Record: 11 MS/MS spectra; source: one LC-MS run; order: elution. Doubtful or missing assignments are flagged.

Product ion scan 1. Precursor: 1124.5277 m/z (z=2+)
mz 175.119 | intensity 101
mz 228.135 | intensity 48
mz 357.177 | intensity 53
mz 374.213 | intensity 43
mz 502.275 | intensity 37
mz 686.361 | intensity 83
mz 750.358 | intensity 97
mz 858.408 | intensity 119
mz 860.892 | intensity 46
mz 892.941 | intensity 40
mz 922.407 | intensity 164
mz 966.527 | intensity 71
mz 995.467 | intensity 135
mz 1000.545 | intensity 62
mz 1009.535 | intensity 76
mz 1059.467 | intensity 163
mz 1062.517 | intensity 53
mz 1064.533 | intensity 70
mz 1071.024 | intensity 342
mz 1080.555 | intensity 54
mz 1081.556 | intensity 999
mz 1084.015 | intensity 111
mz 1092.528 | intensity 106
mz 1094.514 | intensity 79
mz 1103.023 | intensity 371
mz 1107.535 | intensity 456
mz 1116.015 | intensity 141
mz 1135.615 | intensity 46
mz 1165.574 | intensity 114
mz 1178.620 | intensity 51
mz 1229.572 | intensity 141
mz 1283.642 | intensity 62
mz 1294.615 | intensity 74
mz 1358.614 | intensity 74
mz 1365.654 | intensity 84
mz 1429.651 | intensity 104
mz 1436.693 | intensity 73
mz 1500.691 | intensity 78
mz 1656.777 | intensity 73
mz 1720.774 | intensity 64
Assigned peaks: y1 +R at 175.119; y3 +AQ at 374.213; y4 +Q at 502.275; y6 +M(ox)T at 750.358; y8 +GD at 922.407; y9 +H at 1059.467; y11 +GL at 1229.572; y12 +E at 1358.614; y13 +A at 1429.651; y14 +A at 1500.691; y16 +GY at 1720.774; y16^2 at 860.892; b2 +LN at 228.135; b3 +E at 357.177; y6-CH4SO at 686.361; y8-CH4SO at 858.408; y9-CH4SO at 995.467; y11-CH4SO at 1165.574; y12-CH4SO at 1294.615; y14-CH4SO at 1436.693; y16-CH4SO at 1656.777; b13-H2O at 1365.654; precursor-CH4SO^2 at 1092.528; precursor-NH3^2 at 1116.015
Likeliest peptide: LNEK(carb)GYAAEGLHGDM(ox)TQAQR (strong)
Modifications: carbamylation on K4 and oxidation on M15; Elemental formula: C92H146N30O34S

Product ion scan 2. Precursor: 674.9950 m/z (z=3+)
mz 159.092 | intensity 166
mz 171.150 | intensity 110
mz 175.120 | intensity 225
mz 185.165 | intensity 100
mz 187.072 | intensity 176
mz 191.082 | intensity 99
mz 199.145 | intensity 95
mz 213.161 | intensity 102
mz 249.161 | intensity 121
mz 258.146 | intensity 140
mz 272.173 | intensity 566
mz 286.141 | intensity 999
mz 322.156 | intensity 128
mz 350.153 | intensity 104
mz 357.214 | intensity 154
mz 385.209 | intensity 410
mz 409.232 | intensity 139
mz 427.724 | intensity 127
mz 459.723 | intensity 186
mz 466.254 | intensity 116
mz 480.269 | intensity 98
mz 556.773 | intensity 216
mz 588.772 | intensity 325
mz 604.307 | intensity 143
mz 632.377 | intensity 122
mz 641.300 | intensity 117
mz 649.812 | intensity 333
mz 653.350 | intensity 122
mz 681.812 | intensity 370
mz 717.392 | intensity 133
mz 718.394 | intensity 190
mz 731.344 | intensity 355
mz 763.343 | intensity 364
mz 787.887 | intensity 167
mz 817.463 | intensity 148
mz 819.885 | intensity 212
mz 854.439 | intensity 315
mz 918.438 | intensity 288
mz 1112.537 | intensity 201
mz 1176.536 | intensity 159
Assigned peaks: y1 +R at 175.120; y2 +P at 272.173; y3 +H at 409.232; y4 +A at 480.269; y7 +PM(ox)H(cam) at 918.438; y7^2 at 459.723; y10 +GSN at 1176.536; y10^2 at 588.772; y11^2 +W at 681.812; y12^2 +Y at 763.343; y13^2 +I at 819.885; b2 +AD at 187.072; b3 +V at 286.141; b4 +V at 385.209; y7-CH4SO at 854.439; y7-CH4SO^2 at 427.724; y10-CH4SO at 1112.537; y10-CH4SO^2 at 556.773; y11-CH4SO^2 at 649.812; y12-CH4SO^2 at 731.344; y13-CH4SO^2 at 787.887; a3 at 258.146; a4 at 357.214; int(VV-CO) at 171.150; int(VI-CO) at 185.165; int(VV) at 199.145; int(VI) at 213.161; int(YW-CO) at 322.156; int(YW) at 350.153; imm W at 159.092
Likeliest peptide: ADVVIYWGSNPM(ox)H(cam)AHPR (moderate)

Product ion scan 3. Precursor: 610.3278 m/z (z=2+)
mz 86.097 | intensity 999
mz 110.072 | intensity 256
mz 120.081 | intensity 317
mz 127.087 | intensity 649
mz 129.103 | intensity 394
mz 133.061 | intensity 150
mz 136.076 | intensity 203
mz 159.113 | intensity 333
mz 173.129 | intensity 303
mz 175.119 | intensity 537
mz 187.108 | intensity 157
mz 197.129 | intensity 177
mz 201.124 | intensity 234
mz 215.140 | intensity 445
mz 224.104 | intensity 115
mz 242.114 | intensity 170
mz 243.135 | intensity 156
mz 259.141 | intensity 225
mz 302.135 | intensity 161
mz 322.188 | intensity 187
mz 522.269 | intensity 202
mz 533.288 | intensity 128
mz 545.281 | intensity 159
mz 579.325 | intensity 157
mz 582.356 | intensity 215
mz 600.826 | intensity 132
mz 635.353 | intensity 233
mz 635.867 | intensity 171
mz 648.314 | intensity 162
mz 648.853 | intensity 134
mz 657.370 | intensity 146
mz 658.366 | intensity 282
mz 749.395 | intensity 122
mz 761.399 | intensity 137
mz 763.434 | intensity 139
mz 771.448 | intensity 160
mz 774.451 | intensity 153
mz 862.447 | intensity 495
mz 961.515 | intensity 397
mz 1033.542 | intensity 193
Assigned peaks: y1 +R at 175.119; y4 +NQQ at 545.281; y5 +I at 658.366; y6 +I at 771.448; y8 +DF at 1033.542; b2 +SV at 187.108; b3 +D at 302.135; a2 at 159.113; imm L/I at 86.097; imm F at 120.081
Likeliest peptide: SVDFIINQQR (very strong)
Modifications: none; Elemental formula: C53H86N16O17; Peptide ends: one end was not made by the enzyme

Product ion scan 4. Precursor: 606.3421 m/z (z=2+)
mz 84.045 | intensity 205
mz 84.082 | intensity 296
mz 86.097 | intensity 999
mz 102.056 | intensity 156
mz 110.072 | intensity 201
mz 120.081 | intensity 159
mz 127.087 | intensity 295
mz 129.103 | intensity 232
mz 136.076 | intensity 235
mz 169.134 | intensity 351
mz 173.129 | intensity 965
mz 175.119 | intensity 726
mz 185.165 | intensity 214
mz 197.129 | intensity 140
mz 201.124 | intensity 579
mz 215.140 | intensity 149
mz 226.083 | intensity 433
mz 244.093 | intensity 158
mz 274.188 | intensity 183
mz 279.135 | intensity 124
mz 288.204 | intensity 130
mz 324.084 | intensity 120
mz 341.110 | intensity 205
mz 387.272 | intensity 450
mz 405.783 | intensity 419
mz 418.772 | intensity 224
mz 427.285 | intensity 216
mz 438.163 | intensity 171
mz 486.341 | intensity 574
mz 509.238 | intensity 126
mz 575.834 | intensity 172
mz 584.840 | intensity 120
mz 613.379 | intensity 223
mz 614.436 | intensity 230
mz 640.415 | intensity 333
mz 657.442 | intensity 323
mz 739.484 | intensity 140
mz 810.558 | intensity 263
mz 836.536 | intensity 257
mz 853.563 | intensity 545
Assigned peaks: y1 +R at 175.119; y2 +V at 274.188; y3 +L at 387.272; y4 +V at 486.341; y5 +K(carb) at 657.442; y7 +PV at 853.563; y7^2 at 427.285; b2 +EN at 244.093; y5-NH3 at 640.415; y6-NH3 at 739.484; y7-NH3 at 836.536; y7-NH3^2 at 418.772; b2-H2O at 226.083; b3-H2O at 341.110; b4-H2O at 438.163; a1 at 102.056; int(PV-CO) at 169.134; int(PV) at 197.129; imm E-H2O at 84.045; imm L/I at 86.097
Likeliest peptide: ENDPVK(carb)VLVR (strong)
Modifications: carbamylation on K6; Elemental formula: C52H90N16O17

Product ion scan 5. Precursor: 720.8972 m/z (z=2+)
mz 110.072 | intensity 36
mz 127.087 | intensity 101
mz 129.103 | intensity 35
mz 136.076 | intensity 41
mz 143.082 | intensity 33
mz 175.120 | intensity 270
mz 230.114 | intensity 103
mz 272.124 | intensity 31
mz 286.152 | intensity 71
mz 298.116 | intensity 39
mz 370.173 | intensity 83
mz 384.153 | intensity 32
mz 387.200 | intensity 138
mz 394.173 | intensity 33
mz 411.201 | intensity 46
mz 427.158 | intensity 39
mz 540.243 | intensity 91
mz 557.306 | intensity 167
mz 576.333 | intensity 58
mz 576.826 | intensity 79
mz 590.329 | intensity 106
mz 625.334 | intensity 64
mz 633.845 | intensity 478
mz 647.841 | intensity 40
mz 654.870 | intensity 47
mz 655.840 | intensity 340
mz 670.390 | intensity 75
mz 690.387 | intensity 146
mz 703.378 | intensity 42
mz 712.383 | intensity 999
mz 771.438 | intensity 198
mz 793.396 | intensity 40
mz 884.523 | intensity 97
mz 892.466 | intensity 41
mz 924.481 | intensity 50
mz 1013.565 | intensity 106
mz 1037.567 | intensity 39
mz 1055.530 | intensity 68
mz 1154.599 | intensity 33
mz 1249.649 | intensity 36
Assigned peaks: y1 +R at 175.120; y3 +PD at 387.200; y5 +GI at 557.306; y6 +I at 670.390; y7 +T at 771.438; y8 +I at 884.523; y9 +E at 1013.565; b2 +(carb)-LD at 272.124; b11^2 at 633.845; y3-NH3 at 370.173; y10-NH3^2 at 576.826; b3-NH3 at 411.201; b4-NH3 at 540.243; b8-NH3 at 924.481; b9-NH3 at 1037.567; b11-NH3 at 1249.649; a1 at 129.103; precursor-NH3^2 at 712.383; int(RE) at 286.152
Likeliest peptide: (carb)-LDREITIGIPDR (moderate); else (carb)-LDRELTIGIPDR (very weak)
I/L variants: identical fragment masses.

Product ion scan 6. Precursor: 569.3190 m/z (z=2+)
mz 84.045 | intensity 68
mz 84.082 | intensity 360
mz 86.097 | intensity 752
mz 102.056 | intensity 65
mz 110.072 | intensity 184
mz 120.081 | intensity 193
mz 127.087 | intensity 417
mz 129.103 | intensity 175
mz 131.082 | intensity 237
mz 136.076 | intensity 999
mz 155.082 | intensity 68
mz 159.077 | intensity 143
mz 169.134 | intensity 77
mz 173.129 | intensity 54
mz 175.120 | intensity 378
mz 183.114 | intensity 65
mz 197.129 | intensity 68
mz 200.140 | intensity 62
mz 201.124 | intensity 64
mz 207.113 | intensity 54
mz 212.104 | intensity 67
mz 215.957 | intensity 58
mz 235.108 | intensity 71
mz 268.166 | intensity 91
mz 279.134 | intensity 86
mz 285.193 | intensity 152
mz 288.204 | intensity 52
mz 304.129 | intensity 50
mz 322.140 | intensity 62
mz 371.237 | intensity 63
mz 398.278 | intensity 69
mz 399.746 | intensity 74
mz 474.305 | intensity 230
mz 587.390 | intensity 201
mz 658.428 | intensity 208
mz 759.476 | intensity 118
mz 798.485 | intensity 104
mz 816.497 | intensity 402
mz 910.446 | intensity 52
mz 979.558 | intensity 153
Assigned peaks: y1 +R at 175.120; y2 +I at 288.204; y4 +SV at 474.305; y5 +L at 587.390; y6 +A at 658.428; y7 +T at 759.476; y8 +G at 816.497; y9 +Y at 979.558; b2 +SA at 159.077; b3 +Y at 322.140; y5-H2O^2 at 285.193; y7-H2O^2 at 371.237; y8-H2O at 798.485; y8-H2O^2 at 399.746; b3-H2O at 304.129; a2 at 131.082; int(LS-CO) at 173.129; int(LS-H2O) at 183.114; int(LS) at 201.124; int(AY-CO) at 207.113; int(AY) at 235.108; imm L/I at 86.097; imm Y at 136.076
Likeliest peptide: SAYGTALSVIR (very strong)
Modifications: none; Elemental formula: C50H84N14O16; Peptide ends: one end was not made by the enzyme

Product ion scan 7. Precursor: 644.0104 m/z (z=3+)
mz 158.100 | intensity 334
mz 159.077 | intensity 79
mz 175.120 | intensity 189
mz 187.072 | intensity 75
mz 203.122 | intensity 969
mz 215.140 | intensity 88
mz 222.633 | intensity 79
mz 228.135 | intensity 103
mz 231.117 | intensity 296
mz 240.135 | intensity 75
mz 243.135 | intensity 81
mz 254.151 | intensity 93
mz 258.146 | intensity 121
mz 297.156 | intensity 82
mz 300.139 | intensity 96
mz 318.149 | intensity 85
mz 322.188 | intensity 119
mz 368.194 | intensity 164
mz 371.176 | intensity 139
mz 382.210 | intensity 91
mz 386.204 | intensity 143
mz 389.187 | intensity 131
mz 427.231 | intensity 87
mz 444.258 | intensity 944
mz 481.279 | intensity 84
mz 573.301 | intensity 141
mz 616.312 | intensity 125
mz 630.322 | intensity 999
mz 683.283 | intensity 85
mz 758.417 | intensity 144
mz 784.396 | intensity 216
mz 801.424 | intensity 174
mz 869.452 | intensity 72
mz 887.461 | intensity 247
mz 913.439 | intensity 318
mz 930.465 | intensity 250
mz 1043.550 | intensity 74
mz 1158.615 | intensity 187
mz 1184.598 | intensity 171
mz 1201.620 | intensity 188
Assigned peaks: y1 +R at 175.120; y4 +PTA at 444.258; y4^2 at 222.633; y5 +E at 573.301; y6 +G at 630.322; y7 +K(carb) at 801.424; y8 +E at 930.465; y9 +I at 1043.550; y11 +GT at 1201.620; b2 +MV at 231.117; b3 +S at 318.149; b4 +A at 389.187; b7 +VGA at 616.312; b10 +IGT at 887.461; y4-NH3 at 427.231; y7-NH3 at 784.396; y8-NH3 at 913.439; y11-NH3 at 1184.598; b3-H2O at 300.139; b4-H2O at 371.176; b10-H2O at 869.452; a2 at 203.122; int(SA) at 159.077; int(GE) at 187.072; int(TI) at 215.140; int(AVG) at 228.135; int(VSA-H2O) at 240.135; int(IE) at 243.135; int(VSA) at 258.146
Likeliest peptide: MVSAVGAIGTIEK(carb)GEPTAR (strong)
Modifications: carbamylation on K13; Elemental formula: C81H140N24O28S

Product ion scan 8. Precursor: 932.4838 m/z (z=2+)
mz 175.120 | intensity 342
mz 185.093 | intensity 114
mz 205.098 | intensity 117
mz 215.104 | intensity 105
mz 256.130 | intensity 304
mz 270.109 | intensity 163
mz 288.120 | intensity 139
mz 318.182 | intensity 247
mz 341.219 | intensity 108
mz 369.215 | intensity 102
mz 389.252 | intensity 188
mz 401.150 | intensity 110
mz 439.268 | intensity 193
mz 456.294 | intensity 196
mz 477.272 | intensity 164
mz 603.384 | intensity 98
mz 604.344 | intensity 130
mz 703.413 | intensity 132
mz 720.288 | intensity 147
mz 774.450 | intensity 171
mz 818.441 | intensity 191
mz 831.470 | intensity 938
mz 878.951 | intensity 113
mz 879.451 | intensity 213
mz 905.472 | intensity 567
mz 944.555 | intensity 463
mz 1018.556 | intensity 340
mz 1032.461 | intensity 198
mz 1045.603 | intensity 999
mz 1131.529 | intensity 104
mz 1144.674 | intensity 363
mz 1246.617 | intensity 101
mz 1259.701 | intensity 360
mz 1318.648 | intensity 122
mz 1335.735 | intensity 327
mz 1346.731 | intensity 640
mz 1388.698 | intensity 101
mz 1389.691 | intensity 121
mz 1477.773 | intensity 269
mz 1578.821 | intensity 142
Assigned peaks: y1 +R at 175.120; y3 +TI at 389.252; y5 +TI at 603.384; y7 +GN at 774.450; y8 +G at 831.470; y9 +L at 944.555; y10 +T at 1045.603; y11 +V at 1144.674; y12 +D at 1259.701; y13 +S at 1346.731; y14 +M at 1477.773; y15 +T at 1578.821; b2 +VN(deam) at 215.104; b7 at 720.288; int(N(deam)AT-H2O) at 270.109; int(N(deam)AT) at 288.120
Likeliest peptide: VN(deam)ATMSDVTLGGNTITIR (very strong)
Modifications: deamidation on N2; Elemental formula: C77H134N22O29S

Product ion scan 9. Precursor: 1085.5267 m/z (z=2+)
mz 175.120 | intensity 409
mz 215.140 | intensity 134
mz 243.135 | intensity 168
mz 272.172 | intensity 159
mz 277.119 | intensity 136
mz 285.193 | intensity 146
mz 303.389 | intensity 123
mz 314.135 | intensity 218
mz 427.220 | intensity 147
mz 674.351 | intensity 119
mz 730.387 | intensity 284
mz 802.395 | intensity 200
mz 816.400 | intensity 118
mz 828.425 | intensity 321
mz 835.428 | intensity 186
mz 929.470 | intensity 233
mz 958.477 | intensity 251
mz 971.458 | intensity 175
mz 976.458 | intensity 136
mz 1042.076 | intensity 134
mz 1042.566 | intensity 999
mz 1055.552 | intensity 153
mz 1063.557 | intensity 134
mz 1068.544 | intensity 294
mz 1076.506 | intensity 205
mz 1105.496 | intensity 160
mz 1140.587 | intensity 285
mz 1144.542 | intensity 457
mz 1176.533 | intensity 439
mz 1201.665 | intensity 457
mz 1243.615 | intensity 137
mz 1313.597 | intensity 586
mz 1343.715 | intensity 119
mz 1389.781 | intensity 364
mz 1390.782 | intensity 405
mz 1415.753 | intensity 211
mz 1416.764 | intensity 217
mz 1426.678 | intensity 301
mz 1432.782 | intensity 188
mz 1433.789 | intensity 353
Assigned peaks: y1 +R at 175.120; y7 at 730.387; y9 +MD at 976.458; y10 +E at 1105.496; y11 +A at 1176.533; y12 +H at 1313.597; y13 +L at 1426.678; y18^2 at 971.458; precursor-NH3^2 at 1076.506
Likeliest peptide: VQNNSSILHAEMDALENAGR selected as M+1 (strong)
Modifications: none; Elemental formula: C88H145N29O33S

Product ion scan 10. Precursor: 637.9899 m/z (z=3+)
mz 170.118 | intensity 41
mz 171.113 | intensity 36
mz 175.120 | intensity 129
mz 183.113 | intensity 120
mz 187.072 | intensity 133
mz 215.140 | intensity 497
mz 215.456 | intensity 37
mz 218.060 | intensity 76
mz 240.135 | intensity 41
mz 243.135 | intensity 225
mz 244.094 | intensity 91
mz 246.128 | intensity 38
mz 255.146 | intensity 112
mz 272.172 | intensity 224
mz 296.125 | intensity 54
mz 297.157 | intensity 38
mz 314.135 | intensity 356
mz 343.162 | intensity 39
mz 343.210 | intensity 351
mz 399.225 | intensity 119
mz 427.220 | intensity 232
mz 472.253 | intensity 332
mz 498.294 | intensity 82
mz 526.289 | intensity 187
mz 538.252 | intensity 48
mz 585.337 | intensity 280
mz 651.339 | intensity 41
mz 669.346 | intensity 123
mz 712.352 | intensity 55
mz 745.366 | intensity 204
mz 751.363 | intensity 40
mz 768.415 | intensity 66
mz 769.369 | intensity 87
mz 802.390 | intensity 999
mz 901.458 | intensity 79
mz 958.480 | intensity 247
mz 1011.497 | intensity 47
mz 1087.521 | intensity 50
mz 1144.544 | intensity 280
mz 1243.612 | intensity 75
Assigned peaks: y1 +R at 175.120; y2 +P at 272.172; y3 +A at 343.210; y4 +E at 472.253; y5 +L at 585.337; y6 +C(cam) at 745.366; y7 +G at 802.390; y8 +V at 901.458; y9 +G at 958.480; y10 +E at 1087.521; y11 +G at 1144.544; y12 +V at 1243.612; b2 +VE(me) at 243.135; b6 at 669.346; b7 +V at 768.415; b10 +GEG at 1011.497; y2-NH3 at 255.146; b5-H2O at 538.252; b6-H2O at 651.339; a2 at 215.140; int(GE) at 187.072; int(GC(cam)) at 218.060; int(GEG) at 244.094; int(PTD-H2O) at 296.125; int(PTD) at 314.135; int(VGEG) at 343.162; int(LVGE) at 399.225; int(PTDL) at 427.220; int(PTDLV) at 526.289
Likeliest peptide: VE(me)PTDLVGEGVGC(cam)LEAPR (strong)
Modifications: methylation on E2 and carbamidomethylation on C13; Elemental formula: C81H134N22O29S

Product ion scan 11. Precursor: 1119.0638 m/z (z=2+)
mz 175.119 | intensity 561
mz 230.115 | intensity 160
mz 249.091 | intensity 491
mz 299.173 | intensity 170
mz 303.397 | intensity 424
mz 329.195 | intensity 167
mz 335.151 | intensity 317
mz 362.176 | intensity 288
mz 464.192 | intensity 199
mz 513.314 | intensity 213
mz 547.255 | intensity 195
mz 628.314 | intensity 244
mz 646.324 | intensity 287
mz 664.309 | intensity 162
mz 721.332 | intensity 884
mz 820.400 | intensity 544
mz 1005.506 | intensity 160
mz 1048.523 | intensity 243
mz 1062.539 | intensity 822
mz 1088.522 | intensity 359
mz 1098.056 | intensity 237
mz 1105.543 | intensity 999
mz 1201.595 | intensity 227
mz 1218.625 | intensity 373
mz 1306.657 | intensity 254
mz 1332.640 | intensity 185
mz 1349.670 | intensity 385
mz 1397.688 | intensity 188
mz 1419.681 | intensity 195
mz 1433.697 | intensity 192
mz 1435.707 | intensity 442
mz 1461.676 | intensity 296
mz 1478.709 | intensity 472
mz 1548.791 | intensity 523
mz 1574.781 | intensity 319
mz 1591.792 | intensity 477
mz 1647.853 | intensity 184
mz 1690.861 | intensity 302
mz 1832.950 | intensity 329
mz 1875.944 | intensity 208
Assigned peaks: y1 +R at 175.119; y2 +C(cam) at 335.151; y3 +E at 464.192; y5 +SL at 664.309; y6 +G at 721.332; y7 +V at 820.400; y9 +GK(carb) at 1048.523; y10 +G at 1105.543; y11 +I at 1218.625; y12 +M at 1349.670; y13 +E at 1478.709; y14 +L at 1591.792; y15 +V at 1690.861; y17 +GQ at 1875.944; b2 +M(ox)T at 249.091; b3 +I at 362.176; b5 +GQ at 547.255; b6 +V at 646.324; y10-NH3 at 1088.522; y11-NH3 at 1201.595; y12-NH3 at 1332.640; y13-NH3 at 1461.676; y14-NH3 at 1574.781; b6-H2O at 628.314; int(IGQ) at 299.173
Likeliest peptide: M(ox)TIGQVLEMIGGK(carb)VGSLEC(cam)R (strong)
Modifications: oxidation on M1, carbamylation on K13 and carbamidomethylation on C19; Elemental formula: C92H161N27O31S3

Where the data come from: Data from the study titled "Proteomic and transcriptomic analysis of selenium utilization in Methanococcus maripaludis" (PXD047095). The sample under study is from Methanococcus maripaludis. Conditions of this sample: strain: JJ (DSM 2067); genome: CP026606; material: cells; medium: McSe medium. Protease for the digest: trypsin. The fragmentation method was HCD, and the measurements were made on Q Exactive.